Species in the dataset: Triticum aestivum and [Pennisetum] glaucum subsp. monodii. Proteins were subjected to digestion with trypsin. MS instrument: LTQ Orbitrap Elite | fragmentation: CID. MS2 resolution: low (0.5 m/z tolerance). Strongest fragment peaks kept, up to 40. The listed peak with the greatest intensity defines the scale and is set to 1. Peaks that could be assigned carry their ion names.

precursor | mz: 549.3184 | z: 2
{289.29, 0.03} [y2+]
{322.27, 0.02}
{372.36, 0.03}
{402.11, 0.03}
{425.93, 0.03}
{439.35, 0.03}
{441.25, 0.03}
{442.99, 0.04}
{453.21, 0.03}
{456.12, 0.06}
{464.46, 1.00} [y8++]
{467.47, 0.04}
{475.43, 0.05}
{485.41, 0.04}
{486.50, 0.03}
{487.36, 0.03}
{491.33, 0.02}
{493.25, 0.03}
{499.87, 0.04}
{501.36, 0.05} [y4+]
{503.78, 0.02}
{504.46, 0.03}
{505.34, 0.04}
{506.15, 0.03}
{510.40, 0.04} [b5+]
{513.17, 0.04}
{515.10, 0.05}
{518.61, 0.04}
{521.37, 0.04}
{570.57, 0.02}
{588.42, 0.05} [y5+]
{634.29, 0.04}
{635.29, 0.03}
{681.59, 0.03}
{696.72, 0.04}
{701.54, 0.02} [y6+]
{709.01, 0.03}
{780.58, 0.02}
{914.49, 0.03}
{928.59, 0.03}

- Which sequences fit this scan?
  GIPELSVINR
Estimated confidence: 98%
Other candidates: n/a

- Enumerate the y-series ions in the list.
  y2, y4, y5, y6 and y8.

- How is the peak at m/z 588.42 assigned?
  The m/z 588.42 peak is y5+, meaning the last 5 residues (SVINR), charge 1+.

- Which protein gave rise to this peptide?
  aldehyde oxidase (CFC21_079924, A0A9R1I0X0, Triticum aestivum), residues 303 to 312; it is shared, with other genes numbering 5.

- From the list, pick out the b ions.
  b5.